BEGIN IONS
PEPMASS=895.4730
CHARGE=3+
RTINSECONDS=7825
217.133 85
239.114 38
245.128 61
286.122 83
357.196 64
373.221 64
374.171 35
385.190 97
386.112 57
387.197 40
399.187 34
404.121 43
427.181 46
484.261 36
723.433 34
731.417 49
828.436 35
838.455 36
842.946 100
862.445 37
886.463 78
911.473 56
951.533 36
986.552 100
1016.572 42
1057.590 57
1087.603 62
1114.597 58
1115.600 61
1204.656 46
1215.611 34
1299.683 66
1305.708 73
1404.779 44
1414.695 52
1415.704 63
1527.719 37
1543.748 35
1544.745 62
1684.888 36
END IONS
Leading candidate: ENC[Carbamidomethyl]LILAVSPANSDLANSDALK[Carbamidomethyl]IAK - unlikely
Neutral mass: 2683.397 Da
Ions assigned: b3-H2O 386.112; b3 404.121; y16++ 842.946; y17++ 886.463; y9 1016.572; y10 1087.603; y16 1684.888

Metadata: Source organism: Mus musculus. Sample details: genotype: wild type. Protease for the digest: trypsin. Note that the data were acquired on Q Exactive Plus with HCD fragmentation.